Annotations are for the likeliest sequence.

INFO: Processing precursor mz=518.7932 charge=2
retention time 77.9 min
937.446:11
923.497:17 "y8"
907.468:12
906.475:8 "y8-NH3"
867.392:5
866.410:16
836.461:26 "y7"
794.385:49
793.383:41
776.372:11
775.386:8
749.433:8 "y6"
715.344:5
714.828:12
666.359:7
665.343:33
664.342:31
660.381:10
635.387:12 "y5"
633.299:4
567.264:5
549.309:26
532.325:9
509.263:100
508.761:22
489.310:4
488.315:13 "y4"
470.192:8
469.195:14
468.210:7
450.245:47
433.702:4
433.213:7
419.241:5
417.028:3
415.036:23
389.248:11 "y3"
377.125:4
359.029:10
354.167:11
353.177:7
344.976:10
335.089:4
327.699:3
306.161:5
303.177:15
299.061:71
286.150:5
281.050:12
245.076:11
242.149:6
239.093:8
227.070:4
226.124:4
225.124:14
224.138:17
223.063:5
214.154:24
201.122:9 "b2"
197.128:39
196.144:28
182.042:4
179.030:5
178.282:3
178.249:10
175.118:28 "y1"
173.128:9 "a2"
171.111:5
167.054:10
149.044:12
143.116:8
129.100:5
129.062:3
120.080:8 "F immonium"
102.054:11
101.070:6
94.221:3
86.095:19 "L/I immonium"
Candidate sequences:
  LSSNFVTIR - confident
Modified residues: none
Precursor mass error: +0.5 ppm
Intensity explained: 15%
Backbone bonds with an ion: 7 of 8
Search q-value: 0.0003
Observed mass: 1035.572 Da
Probably mixed in: QLEDVFQR/2 at m/z 517.77, with 242.149 b2 | 303.177 y2 | 450.245 y3 | 549.309 y4 | 664.342 y5 | 793.383 y6

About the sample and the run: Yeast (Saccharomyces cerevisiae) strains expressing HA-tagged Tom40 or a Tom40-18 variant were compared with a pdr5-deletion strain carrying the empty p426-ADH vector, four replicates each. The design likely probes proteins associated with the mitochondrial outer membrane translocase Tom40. Experimental condition: organism: Saccharomyces cerevisiae. Peptides were produced with trypsin as the protease. MS2 fragmentation method: HCD.